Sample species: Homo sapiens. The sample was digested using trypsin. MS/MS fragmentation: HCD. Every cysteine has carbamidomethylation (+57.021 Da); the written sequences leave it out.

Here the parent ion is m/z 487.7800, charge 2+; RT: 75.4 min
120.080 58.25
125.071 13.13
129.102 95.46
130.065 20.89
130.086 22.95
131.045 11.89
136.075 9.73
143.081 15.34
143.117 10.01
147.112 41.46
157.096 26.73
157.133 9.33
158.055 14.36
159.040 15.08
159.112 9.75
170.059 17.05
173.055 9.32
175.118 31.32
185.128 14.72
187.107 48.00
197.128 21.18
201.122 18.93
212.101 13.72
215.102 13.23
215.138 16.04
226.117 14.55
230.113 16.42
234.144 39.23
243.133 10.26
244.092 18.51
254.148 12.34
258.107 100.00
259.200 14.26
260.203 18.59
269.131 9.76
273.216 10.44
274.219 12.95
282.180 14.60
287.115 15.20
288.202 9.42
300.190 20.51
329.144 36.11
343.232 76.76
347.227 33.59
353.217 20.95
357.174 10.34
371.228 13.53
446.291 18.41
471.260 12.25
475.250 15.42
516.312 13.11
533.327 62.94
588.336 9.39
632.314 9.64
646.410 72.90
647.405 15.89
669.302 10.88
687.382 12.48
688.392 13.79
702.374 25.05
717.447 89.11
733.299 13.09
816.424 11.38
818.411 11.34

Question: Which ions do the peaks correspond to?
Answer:
  147.11 y1
  234.14 y2
  347.23 y3
  446.29 y4
  533.33 y5
  646.41 y6
  717.45 y7
  159.04 b1
  258.11 b2
  329.14 b3
  129.10 y1-H2O
  130.09 y1-NH3
  215.14 y4-NH3²⁺
  131.05 a1
  230.11 a2
  282.18 LSV-H2O internal
  300.19 LSV internal
  371.23 VALS internal

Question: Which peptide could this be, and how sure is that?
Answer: [Carbamyl]-DVALSVLSK
Match probability: 90%